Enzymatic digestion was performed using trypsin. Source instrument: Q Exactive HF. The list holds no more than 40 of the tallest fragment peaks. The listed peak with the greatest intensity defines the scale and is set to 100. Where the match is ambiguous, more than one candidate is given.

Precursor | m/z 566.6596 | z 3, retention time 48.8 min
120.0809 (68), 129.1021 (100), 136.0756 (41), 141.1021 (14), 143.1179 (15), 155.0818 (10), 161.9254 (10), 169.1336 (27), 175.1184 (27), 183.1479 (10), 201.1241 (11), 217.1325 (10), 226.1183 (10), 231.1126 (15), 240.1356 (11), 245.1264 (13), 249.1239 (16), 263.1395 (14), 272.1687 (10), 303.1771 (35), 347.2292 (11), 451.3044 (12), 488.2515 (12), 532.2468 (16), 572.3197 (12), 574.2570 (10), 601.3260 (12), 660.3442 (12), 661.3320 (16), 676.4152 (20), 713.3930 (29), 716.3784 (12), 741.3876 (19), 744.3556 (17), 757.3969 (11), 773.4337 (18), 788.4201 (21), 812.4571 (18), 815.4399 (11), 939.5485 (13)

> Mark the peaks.
175.1184 y1, 303.1771 y2, 532.2468 y4, 660.3442 y5, 773.4337 y6, 713.3930 b7, 812.4571 b8, 143.1179 a2

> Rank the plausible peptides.
AVARDSIVLLKNDQR (99%)